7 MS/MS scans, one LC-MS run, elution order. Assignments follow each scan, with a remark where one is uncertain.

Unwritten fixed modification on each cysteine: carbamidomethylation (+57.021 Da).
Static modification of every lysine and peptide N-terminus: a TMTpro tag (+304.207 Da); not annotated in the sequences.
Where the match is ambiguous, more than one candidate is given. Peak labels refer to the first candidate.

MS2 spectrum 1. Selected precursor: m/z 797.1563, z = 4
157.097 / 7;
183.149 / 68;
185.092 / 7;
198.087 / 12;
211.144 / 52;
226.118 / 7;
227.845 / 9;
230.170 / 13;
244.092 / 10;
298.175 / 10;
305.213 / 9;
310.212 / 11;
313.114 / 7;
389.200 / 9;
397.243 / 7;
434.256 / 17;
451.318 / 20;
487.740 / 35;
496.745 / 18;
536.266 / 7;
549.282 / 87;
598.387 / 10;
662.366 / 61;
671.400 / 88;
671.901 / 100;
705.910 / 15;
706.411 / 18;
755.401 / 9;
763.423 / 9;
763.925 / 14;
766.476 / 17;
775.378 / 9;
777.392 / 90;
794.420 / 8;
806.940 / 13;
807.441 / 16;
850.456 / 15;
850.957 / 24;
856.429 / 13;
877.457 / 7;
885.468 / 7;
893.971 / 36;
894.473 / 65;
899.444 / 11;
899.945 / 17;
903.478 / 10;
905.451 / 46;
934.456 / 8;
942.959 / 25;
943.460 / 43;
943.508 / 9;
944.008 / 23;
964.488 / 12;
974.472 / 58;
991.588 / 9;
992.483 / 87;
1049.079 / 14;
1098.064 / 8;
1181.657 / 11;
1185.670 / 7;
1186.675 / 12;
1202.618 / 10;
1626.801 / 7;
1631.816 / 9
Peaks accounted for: [(451.318, "y1"), (598.387, "y2"), (766.476, "y4"), (991.588, "y6"), (671.400, "y9 2+"), (899.444, "y13 2+"), (942.959, "y14 2+"), (434.256, "b1"), (549.282, "b2"), (662.366, "b3"), (777.392, "b4"), (905.451, "b5"), (992.483, "b6"), (1202.618, "b8"), (705.910, "y10-H3PO4 2+"), (763.423, "y11-H3PO4 2+"), (806.940, "y12-H3PO4 2+"), (850.456, "y13-H3PO4 2+"), (893.971, "y14-H3PO4 2+"), (943.508, "y15-H3PO4 2+"), (974.472, "b6-H2O"), (877.457, "a5"), (964.488, "a6"), (157.097, "int. SP-CO"), (183.149, "int. PL-CO"), (185.092, "int. SP"), (211.144, "int. PL"), (226.118, "int. PQ"), (244.092, "int. DQ"), (298.175, "int. SPL"), (310.212, "int. PLV"), (397.243, "int. SPLV"), (305.213, "tag ion"), (671.901, "y9 2+ iso1"), (706.411, "y10-H3PO4 2+ iso1"), (763.925, "y11-H3PO4 2+ iso1"), (807.441, "y12-H3PO4 2+ iso1"), (850.957, "y13-H3PO4 2+ iso1"), (894.473, "y14-H3PO4 2+ iso1"), (899.945, "y13 2+ iso1"), (943.460, "y14 2+ iso1")]
Match: EDLDQSPLVSSSDS[Phospho]PPRPQPAFK
Confidence: very strong, 99%
Modified residues: phosphorylation on S14 | Formula: C124[13C]14H220N31[15N]4O48P | Cleavages seen: 14 of 22 | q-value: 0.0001 | Source protein: Reticulon-4 (RTN4, Q9NQC3) | Location: 2-24

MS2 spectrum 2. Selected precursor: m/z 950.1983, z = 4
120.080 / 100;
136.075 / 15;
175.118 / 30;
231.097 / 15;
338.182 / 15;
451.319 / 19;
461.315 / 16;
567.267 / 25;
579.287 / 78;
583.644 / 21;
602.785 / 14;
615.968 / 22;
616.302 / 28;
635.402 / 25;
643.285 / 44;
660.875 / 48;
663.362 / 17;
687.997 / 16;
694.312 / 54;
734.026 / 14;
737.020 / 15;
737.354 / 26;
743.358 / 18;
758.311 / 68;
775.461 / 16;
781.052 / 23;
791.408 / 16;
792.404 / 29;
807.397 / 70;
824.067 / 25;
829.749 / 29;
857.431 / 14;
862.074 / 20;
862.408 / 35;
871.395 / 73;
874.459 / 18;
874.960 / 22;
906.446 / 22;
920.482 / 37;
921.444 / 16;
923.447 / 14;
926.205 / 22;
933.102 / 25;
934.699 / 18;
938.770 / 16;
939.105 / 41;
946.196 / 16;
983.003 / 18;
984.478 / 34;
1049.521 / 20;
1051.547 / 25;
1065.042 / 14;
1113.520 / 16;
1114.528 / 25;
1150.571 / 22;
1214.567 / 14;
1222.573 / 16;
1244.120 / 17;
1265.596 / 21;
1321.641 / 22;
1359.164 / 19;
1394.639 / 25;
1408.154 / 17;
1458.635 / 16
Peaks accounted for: [(175.118, "y1"), (338.182, "y2"), (643.285, "y5"), (758.311, "y6"), (871.395, "y7"), (984.478, "y8"), (1113.520, "y9"), (1214.567, "y10"), (1458.635, "y12"), (461.315, "b1"), (923.447, "b14 2+"), (615.968, "b14 3+"), (862.074, "b20 3+"), (938.770, "b22 3+"), (579.287, "y5-CH4SO"), (694.312, "y6-CH4SO"), (807.397, "y7-CH4SO"), (920.482, "y8-CH4SO"), (1049.521, "y9-CH4SO"), (1150.571, "y10-CH4SO"), (1265.596, "y11-CH4SO"), (1394.639, "y12-CH4SO"), (660.875, "b10-H3PO4 2+"), (874.459, "b14-H3PO4 2+"), (1065.042, "b17-H3PO4 2+"), (120.080, "immonium F"), (136.075, "immonium Y"), (616.302, "b14 3+ iso1"), (862.408, "b20 3+ iso1"), (874.960, "b14-H3PO4 2+ iso1"), (939.105, "b22 3+ iso1")]
Match: RPSQGPPARS[Phospho]PSQDFSFIEDTEILDSAM[Oxidation]YR
Confidence: moderate, 75%
Also possible: RPS[Phospho]QGPPARSPSQDFSFIEDTEILDSAM[Oxidation]YR - very weak, 10%
These differ only in where the modification sits.
Source protein: 182 kDa tankyrase-1-binding protein (TNKS1BP1, Q9C0C2) | Location: 1543-1572

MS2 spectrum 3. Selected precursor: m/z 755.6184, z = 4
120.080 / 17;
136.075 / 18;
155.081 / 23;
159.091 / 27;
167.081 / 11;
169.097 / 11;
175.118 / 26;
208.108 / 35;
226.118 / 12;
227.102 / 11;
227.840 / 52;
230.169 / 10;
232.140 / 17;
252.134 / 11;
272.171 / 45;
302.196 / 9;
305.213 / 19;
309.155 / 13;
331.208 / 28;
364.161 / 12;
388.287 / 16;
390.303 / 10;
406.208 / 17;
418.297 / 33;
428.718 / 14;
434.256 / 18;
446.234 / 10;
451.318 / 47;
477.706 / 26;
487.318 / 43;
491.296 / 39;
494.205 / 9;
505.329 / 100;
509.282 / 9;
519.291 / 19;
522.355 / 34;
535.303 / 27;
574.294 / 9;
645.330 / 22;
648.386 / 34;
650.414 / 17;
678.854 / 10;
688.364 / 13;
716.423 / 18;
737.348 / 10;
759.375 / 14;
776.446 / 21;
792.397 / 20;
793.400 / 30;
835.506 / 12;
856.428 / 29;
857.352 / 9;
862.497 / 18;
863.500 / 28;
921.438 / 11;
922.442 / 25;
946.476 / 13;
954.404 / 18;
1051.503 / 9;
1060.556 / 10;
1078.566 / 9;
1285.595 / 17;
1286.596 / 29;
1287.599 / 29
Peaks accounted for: [(175.118, "y1"), (272.171, "y2"), (857.352, "y7"), (954.404, "y8"), (477.706, "y8 2+"), (434.256, "b1"), (535.303, "b2"), (648.386, "b3"), (776.446, "b4"), (1078.566, "b8"), (759.375, "y7-H3PO4"), (856.428, "y8-H3PO4"), (428.718, "y8-H3PO4 2+"), (1060.556, "b8-H2O"), (252.134, "int. PPG"), (309.155, "int. PGPG"), (406.208, "int. PPGPG"), (519.291, "int. PPGPGI"), (136.075, "immonium Y"), (159.091, "immonium W"), (305.213, "tag ion")]
Match: ETIQGTGSWGPEPPGPGIPPAYSS[Phospho]PR
Confidence: moderate, 65%
Also possible: ETIQGTGSWGPEPPGPGIPPAYS[Phospho]SPR - very weak, 20%
These differ only in where the modification sits.
Source protein: Sentrin-specific protease 3 (SENP3, Q9H4L4) | Location: 3-28

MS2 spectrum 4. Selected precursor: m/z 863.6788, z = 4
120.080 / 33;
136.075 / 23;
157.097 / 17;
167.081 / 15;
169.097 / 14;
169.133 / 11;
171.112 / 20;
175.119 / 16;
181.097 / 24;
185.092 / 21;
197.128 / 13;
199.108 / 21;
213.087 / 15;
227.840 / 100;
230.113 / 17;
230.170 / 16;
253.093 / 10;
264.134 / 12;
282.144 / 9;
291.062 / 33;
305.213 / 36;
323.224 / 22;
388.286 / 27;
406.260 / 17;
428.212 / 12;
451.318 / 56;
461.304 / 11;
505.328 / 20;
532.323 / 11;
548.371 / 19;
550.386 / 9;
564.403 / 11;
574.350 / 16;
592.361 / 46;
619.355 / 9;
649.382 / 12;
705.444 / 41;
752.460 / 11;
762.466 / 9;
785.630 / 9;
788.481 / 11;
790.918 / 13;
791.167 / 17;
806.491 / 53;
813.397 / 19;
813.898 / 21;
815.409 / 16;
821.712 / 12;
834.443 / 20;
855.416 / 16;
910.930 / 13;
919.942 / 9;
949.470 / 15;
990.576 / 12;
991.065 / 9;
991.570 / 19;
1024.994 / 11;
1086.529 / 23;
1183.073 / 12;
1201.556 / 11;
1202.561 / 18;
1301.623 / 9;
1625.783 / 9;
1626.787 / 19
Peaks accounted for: [(175.119, "y1"), (532.323, "y4"), (619.355, "y5"), (834.443, "y7"), (949.470, "y8"), (1086.529, "y9"), (1201.556, "y10"), (1625.783, "y14"), (813.397, "y14 2+"), (406.260, "b1"), (505.328, "b2"), (592.361, "b3"), (705.444, "b4"), (806.491, "b5"), (990.576, "b7"), (574.350, "b3-H2O"), (788.481, "b5-H2O"), (264.134, "int. PSP-H2O"), (282.144, "int. PSP"), (428.212, "int. PTTQ"), (120.080, "immonium F"), (305.213, "tag ion"), (813.898, "y14 2+ iso1")]
Match: TVSLTPSPTTQVET[Phospho]PDLVDHDNTSPLFR
Confidence: weak, 55%
Also possible: TVSLTPSPT[Phospho]TQVETPDLVDHDNTSPLFR - very weak, 15%; TVSLTPSPTT[Phospho]QVETPDLVDHDNTSPLFR - very weak, 15%; TVSLTPS[Phospho]PTTQVETPDLVDHDNTSPLFR - very weak, 5%
These differ only in where the modification sits.
Source protein: Tyrosine-protein phosphatase non-receptor type 12 (PTPN12, Q05209) | Location: 565-592

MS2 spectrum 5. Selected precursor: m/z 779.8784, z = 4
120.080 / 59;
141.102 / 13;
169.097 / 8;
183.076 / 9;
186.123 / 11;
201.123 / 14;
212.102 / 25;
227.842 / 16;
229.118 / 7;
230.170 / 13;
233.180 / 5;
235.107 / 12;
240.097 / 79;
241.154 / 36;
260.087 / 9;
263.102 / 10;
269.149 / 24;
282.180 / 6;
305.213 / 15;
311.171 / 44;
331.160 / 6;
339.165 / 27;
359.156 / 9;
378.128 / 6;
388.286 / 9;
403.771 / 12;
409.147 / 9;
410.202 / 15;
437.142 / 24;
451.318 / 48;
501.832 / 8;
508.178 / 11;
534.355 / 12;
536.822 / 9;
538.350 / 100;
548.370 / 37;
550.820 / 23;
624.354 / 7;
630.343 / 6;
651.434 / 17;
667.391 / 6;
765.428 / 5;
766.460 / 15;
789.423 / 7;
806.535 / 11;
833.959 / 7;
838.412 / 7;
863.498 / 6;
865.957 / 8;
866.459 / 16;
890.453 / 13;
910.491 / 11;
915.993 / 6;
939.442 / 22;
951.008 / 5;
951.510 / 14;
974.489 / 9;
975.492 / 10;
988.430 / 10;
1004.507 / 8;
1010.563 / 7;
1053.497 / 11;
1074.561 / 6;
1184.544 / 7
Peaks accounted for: [(451.318, "y1"), (538.350, "y2"), (651.434, "y3"), (766.460, "y4"), (550.820, "b4 2+"), (624.354, "b5 2+"), (988.430, "b11 2+"), (806.535, "b2-H3PO4"), (403.771, "b2-H3PO4 2+"), (501.832, "b4-H3PO4 2+"), (838.412, "b9-H3PO4 2+"), (939.442, "b11-H3PO4 2+"), (1053.497, "b13-H3PO4 2+"), (1184.544, "b15-H3PO4 2+"), (378.128, "int. DFD"), (120.080, "immonium F"), (305.213, "tag ion")]
Match: KS[Phospho]PVFS[Phospho]DEDSDLDFDISK
Confidence: strong, 90%
Also possible: KS[Phospho]PVFSDEDS[Phospho]DLDFDISK - very weak, 5%
These differ only in where the modification sits.
Modified residues: phosphorylation on S2 and phosphorylation on S6 | Formula: C113[13C]21H211N23[15N]6O50P2 | Cleavages seen: 7 of 17 | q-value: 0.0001 | Source protein: U3 small nucleolar ribonucleoprotein protein MPP10 (MPHOSPH10, O00566) | Location: 162-179

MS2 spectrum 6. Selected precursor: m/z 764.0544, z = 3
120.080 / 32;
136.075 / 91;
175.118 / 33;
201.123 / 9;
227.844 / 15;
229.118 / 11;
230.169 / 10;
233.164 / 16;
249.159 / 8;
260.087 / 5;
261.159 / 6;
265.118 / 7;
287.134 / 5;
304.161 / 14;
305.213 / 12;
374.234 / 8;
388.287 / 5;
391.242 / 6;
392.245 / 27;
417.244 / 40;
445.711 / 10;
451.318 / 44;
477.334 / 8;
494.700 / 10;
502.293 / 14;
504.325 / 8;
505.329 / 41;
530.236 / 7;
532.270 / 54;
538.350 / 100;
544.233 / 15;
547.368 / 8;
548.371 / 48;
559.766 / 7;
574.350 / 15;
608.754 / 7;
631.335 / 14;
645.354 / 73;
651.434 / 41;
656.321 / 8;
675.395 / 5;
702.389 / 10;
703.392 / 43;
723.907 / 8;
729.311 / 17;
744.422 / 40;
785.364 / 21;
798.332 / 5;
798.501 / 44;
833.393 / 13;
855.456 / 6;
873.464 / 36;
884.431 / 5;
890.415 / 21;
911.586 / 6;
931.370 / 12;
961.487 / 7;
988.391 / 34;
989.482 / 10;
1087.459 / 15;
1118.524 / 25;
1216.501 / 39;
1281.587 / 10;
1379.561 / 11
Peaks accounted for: [(451.318, "y1"), (538.350, "y2"), (651.434, "y3"), (798.501, "y4"), (911.586, "y5"), (729.311, "b3"), (931.370, "b5"), (988.391, "b6"), (1087.459, "b7"), (1216.501, "b8"), (1379.561, "b9"), (391.242, "y4-NH3 2+"), (502.293, "b2-H3PO4"), (631.335, "b3-H3PO4"), (798.332, "b4-H2O"), (833.393, "b5-H3PO4"), (890.415, "b6-H3PO4"), (989.482, "b7-H3PO4"), (1118.524, "b8-H3PO4"), (1281.587, "b9-H3PO4"), (201.123, "int. IS"), (229.118, "int. VE"), (233.164, "int. IF-CO"), (260.087, "int. SDG"), (261.159, "int. IF"), (120.080, "immonium F"), (136.075, "immonium Y"), (305.213, "tag ion")]
Match: S[Phospho]QESDGVEYIFISK
Confidence: very strong, 99%
Modified residues: phosphorylation on S1 | Formula: C87[13C]14H159N18[15N]4O35P | Cleavages seen: 10 of 13 | Source protein: MAGUK p55 subfamily member 7 (MPP7, Q5T2T1) | Location: 409-422

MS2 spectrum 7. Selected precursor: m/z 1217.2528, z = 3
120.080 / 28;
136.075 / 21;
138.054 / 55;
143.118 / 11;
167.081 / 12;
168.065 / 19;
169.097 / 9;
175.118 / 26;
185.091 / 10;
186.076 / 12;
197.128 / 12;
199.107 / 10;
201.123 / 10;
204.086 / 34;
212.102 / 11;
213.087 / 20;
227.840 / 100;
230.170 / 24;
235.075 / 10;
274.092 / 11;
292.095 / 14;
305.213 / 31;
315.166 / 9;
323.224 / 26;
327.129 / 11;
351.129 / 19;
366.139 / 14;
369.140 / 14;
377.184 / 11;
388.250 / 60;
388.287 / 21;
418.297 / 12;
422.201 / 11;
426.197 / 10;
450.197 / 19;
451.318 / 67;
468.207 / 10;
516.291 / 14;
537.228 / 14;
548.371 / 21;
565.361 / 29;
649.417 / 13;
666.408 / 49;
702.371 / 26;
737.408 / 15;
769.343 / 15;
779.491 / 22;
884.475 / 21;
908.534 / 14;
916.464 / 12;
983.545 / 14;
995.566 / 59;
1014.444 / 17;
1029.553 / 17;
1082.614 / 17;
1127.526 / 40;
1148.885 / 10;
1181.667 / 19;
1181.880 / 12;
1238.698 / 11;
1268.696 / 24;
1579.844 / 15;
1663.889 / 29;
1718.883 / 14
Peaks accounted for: [(451.318, "y1"), (565.361, "y2"), (666.408, "y3"), (779.491, "y4"), (908.534, "y5"), (995.566, "y6"), (1181.667, "y8"), (1268.696, "y9"), (1579.844, "y12"), (769.343, "b4"), (1014.444, "b7"), (1127.526, "b8"), (916.464, "b7-H3PO4"), (1029.553, "b8-H3PO4"), (1718.883, "b15-H3PO4"), (292.095, "int. SM[Oxidation]G"), (305.213, "tag ion")]
Match: T[Phospho]PGESSAISM[Oxidation]GIVSVSS[Phospho]PDVSSVSELTNK
Confidence: weak, 60%
Also possible: T[Phospho]PGESSAISM[Oxidation]GIVSVS[Phospho]SPDVSSVSELTNK - very weak, 10%; T[Phospho]PGESSAISM[Oxidation]GIVS[Phospho]VSSPDVSSVSELTNK - very weak, 10%; T[Phospho]PGESSAIS[Phospho]M[Oxidation]GIVSVSSPDVSSVSELTNK - very weak, 5%
These differ only in where the modification sits.
Source protein: E3 ubiquitin-protein ligase HECTD1 (HECTD1, Q9ULT8) | Location: 1472-1500

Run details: Origin (species): Homo sapiens. Conditions of this sample: method: TMTpro 18-plex, Orbitrap HCD MS2. Proteolytic enzyme: trypsin. Fragmentation: HCD.